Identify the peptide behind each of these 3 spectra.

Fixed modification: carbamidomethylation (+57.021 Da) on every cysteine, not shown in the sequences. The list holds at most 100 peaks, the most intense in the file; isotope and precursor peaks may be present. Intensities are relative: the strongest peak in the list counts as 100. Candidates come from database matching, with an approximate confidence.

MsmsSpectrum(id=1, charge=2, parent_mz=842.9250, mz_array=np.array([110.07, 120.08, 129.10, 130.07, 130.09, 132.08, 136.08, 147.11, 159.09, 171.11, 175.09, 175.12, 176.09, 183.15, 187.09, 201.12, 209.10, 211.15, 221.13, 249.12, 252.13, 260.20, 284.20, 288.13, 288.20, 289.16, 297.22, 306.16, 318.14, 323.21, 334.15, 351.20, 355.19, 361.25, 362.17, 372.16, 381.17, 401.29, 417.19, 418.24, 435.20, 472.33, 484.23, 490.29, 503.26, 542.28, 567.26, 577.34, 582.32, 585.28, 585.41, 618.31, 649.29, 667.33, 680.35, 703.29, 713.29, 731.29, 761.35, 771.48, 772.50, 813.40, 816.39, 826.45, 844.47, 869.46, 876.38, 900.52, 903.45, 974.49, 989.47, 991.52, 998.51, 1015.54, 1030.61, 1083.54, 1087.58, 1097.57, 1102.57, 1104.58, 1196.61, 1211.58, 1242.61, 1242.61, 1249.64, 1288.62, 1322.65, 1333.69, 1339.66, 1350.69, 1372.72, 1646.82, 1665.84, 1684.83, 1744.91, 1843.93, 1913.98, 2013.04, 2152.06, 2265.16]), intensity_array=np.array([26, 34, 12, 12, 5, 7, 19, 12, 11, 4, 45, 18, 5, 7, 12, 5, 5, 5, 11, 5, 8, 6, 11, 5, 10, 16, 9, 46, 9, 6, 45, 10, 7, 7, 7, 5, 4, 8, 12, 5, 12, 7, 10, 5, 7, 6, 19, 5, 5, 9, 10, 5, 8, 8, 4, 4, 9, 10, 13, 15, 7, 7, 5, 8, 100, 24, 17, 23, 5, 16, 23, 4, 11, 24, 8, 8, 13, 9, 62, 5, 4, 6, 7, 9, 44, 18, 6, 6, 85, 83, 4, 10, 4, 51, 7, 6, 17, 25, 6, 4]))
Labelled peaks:
| m/z | ion |
|---|---|
| 175.12 | y1 |
| 288.20 | y2 |
| 401.29 | y3 |
| 472.33 | y4 |
| 585.41 | y5 |
| 771.48 | y7 |
| 900.52 | y8 |
| 1015.54 | y9 |
| 1102.57 | y10 |
| 1249.64 | y11 |
| 1350.69 | y12 |
| 334.15 | b2 |
| 435.20 | b3 |
| 417.19 | b3-18 |
| 306.16 | a2 |
| 120.08 | imm(F) |
| 159.09 | imm(W) |
Best hit: FWTFSDEGELAILR selected as M+1
Chance of being right: 99%
Other candidates: none

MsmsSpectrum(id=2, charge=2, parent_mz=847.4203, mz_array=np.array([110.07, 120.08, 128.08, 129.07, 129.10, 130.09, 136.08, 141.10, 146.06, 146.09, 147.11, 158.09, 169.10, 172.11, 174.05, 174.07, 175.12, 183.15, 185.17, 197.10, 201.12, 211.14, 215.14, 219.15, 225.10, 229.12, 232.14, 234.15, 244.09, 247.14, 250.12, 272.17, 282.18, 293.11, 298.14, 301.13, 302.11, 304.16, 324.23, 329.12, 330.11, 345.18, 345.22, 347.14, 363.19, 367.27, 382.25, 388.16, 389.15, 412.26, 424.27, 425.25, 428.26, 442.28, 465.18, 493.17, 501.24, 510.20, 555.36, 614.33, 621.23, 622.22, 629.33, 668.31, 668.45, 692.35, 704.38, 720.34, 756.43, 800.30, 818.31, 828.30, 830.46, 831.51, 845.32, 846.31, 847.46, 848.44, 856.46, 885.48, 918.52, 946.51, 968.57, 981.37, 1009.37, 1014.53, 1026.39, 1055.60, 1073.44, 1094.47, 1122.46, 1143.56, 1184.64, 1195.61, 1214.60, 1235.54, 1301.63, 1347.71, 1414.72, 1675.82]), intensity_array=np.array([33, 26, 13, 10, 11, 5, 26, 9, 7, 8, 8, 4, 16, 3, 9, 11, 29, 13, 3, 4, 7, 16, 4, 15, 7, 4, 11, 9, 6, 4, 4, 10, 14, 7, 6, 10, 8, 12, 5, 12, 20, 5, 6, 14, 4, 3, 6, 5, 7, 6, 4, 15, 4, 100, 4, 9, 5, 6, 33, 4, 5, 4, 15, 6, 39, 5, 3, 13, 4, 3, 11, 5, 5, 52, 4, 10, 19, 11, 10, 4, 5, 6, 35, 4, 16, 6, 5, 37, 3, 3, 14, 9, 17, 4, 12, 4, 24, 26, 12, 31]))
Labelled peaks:
| m/z | ion |
|---|---|
| 175.12 | y1 |
| 232.14 | y2 |
| 345.22 | y3 |
| 442.28 | y4 |
| 555.36 | y5 |
| 668.45 | y6 |
| 831.51 | y7 |
| 968.57 | y8 |
| 1055.60 | y9 |
| 1184.64 | y10 |
| 1347.71 | y11 |
| 347.14 | b2 |
| 510.20 | b3 |
| 1026.39 | b7 |
| 158.09 | y1-17 |
| 424.27 | y4-18 |
| 425.25 | y4-17 |
| 329.12 | b2-18 |
| 330.11 | b2-17 |
| 493.17 | b3-17 |
| 621.23 | b4-18 |
| 622.22 | b4-17 |
| 845.32 | b6-18 |
| 1009.37 | b7-17 |
| 1122.46 | b8-17 |
| 1235.54 | b9-17 |
| 183.15 | LP-28 internal |
| 197.10 | SH-28 internal |
| 211.14 | LP internal |
| 225.10 | SH internal |
| 293.11 | YE internal |
| 301.13 | HY internal |
| 324.23 | LLP internal |
| 388.16 | SHY internal |
| 501.24 | SHYL internal |
| 110.07 | imm(H) |
| 136.08 | imm(Y) |
Best hit: QW[Dioxidation]YESHYLLPLGR
Chance of being right: 90%
Other candidates: none

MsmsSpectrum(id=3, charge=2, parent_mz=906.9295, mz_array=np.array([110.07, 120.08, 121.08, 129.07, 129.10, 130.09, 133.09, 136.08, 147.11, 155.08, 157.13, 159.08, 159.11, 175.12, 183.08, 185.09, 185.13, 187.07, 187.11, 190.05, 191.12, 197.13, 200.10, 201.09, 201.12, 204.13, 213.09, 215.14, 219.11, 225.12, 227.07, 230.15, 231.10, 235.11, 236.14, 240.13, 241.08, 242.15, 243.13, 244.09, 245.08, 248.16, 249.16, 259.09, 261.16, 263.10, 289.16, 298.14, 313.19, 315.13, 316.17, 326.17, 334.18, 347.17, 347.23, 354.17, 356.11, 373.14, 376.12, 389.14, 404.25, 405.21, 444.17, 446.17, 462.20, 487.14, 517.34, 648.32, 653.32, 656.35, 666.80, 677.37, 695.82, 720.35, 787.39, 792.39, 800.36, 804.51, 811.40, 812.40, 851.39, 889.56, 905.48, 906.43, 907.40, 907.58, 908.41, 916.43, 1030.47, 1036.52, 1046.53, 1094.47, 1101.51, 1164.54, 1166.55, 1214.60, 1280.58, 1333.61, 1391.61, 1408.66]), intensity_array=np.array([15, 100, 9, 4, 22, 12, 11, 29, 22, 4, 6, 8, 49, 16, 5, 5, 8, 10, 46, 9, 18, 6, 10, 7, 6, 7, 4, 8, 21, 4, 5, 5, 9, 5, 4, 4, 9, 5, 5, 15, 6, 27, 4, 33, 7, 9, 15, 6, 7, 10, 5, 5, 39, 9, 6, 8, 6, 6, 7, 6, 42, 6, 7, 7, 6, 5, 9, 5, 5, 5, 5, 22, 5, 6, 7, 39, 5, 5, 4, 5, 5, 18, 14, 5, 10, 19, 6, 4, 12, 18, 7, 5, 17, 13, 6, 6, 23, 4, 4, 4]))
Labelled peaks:
| m/z | ion |
|---|---|
| 147.11 | y1 |
| 248.16 | y2 |
| 347.23 | y3 |
| 404.25 | y4 |
| 517.34 | y5 |
| 677.37 | y6 |
| 792.39 | y7 |
| 1036.52 | y9 |
| 1280.58 | y11 |
| 187.11 | b2 |
| 334.18 | b3 |
| 129.10 | y1-18 |
| 130.09 | y1-17 |
| 230.15 | y2-18 |
| 695.82 | y12-18^2 |
| 316.17 | b3-18 |
| 1391.61 | b12-18 |
| 159.11 | a2 |
| 191.12 | FA-28 internal |
| 200.10 | AQ internal |
| 201.12 | VT internal |
| 219.11 | FA internal |
| 227.07 | DE-18 internal |
| 244.09 | QD internal |
| 245.08 | DE internal |
| 315.13 | AQD internal |
| 347.17 | FAQ internal |
| 373.14 | QDE internal |
| 376.12 | DEM internal |
| 444.17 | AQDE internal |
| 446.17 | DCIG internal |
| 462.20 | FAQD internal |
| 120.08 | imm(F) |
| 121.08 | imm(F) 13C |
| 249.16 | y2 13C |
Best hit: SVFAQDEMIDCIGVTK
Chance of being right: 99%
Other candidates: none

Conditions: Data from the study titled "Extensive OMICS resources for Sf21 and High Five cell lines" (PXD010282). The study covers Spodoptera frugiperda and Trichoplusia ni. The peptides result from digestion with trypsin. These are deconvoluted peaks, so an ion of higher charge, the precursor included, can appear at its 1+ m/z.